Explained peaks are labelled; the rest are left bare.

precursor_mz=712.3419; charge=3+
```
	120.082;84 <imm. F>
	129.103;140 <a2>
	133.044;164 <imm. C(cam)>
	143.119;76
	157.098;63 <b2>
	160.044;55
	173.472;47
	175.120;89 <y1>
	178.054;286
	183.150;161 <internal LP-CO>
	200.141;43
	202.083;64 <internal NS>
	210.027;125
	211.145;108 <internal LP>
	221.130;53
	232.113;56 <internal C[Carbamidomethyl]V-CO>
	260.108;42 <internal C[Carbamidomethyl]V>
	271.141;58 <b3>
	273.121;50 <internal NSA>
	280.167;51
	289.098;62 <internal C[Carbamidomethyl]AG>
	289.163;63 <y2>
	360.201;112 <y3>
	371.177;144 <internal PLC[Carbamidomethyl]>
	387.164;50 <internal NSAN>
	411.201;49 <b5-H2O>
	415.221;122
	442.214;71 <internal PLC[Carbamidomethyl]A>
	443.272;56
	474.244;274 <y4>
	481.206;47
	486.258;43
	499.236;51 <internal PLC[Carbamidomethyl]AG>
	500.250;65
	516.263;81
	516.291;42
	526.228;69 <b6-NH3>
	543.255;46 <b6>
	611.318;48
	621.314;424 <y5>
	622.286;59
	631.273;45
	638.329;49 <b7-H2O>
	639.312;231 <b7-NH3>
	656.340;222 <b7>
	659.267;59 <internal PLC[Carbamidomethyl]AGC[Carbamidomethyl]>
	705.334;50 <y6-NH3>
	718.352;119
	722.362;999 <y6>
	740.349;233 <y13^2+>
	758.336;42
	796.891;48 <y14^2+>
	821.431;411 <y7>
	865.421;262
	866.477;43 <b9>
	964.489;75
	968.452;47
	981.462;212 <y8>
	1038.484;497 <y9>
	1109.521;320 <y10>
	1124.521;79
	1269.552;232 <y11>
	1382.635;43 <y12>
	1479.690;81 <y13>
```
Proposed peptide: GVNSANLPLC[Carbamidomethyl]AGC[Carbamidomethyl]VTFNANR (confidence 0.99)
Formula: C88H143N29O29S2
Calculated mass: 2134.0048 Da
Mass error: -0.4 ppm
Bonds covered: 16 of 19
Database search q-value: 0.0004
Source protein: DevR family CRISPR-associated autoregulator (KsCSTR_33780, A0A6G7GU70)
Protein's organism: Kuenenia stuttgartiensis

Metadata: The sample was sourced from Candidatus Kuenenia stuttgartensis. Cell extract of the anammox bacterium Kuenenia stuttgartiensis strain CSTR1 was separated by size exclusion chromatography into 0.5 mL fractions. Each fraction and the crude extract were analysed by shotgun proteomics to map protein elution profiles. Recorded for this sample: run type: fraction series; strain: CSTR1; material: cell extract; extract: size exclusion fraction F4 (0.5 mL); fraction: F4. Digested with trypsin. Spectra were recorded on Orbitrap Fusion using HCD fragmentation.